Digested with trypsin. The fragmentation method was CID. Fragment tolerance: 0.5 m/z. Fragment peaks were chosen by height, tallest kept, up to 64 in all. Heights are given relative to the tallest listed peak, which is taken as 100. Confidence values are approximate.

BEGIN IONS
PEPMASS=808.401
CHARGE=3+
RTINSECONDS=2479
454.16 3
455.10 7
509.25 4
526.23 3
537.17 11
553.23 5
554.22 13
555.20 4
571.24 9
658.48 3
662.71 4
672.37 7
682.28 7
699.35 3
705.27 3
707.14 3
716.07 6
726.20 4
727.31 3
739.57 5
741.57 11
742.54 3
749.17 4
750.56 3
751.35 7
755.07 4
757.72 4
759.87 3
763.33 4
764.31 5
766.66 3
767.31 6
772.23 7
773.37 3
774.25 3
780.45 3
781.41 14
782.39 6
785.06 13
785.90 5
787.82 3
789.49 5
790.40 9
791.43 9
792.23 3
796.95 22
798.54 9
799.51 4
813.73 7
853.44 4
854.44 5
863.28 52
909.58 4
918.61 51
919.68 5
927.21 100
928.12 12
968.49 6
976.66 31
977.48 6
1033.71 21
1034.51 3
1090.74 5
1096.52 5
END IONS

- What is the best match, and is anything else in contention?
  GDANNVQVGSGTNIQDNSVVHVAK (near certain)

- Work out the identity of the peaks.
  739.57,y7
853.44,y8
968.49,y9
1096.52,y10
741.57,y14²⁺
785.06,y15²⁺
863.28,y17²⁺
927.21,y18²⁺
976.66,y19²⁺
1033.71,y20²⁺
571.24,b6
699.35,b7
798.54,b8
554.22,b6-NH3
781.41,b8-NH3
555.20,b6-NH3 M+1
782.39,b8-NH3 M+1
799.51,b8 M+1

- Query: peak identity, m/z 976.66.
  Ion: y19²⁺. m/z: 976.66. Corresponds to the last 19 residues (VQVGSGTNIQDNSVVHVAK), charge 2+.

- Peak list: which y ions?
  y7, y8, y9, y10, y14, y15, y17, y18, y19 and y20.

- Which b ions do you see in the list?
  b6, b7 and b8.

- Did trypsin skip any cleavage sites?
  Zero.